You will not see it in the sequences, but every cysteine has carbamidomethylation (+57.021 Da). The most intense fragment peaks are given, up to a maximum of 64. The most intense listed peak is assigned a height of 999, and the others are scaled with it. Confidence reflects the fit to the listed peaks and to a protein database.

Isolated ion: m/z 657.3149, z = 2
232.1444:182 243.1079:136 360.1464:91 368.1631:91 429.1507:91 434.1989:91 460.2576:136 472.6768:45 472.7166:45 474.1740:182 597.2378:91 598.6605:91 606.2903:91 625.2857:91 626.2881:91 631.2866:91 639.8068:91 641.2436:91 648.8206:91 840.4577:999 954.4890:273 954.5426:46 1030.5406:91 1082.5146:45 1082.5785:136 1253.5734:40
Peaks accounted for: 232.1444 (y_2), 460.2576 (y_4), 840.4577 (y_8), 954.4890 (y_9), 1082.5785 (y_10), 474.1740 (b_4), 1082.5146 (b_10), 641.2436 (b_6-NH3), 648.8206 (p-NH3 2+)
Proposed sequence: ACQNPSPVIDGR
Match confidence: 90%
Chemical formula: C53H88N18O19S; Precursor mass error: -3.1 ppm; Share of listed intensity explained: 60%; Backbone bonds with an ion: 5 of 11; Precursor neutral mass: 1312.615 Da; Order not fixed by the main ion series: A1-C2, P5-V8, I9-D10, G11-R12

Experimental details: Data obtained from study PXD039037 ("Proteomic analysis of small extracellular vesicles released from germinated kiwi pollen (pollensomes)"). This one is from Actinidia chinensis. EVs pelleted by ultracentrifugation (100000 g) from germination medium, lysed in RIPA, S-trap trypsin digestion, RP-HPLC (C18 microflow) on TripleTOF 6600+, data-dependent acquisition (Top 30). Sample conditions: material: extracellular vesicles from pollen; treatment: germinated pollen; medium: germination medium (10% sucrose, boric acid, calcium nitrate). Proteolysis: trypsin. Data acquired on TripleTOF 6600.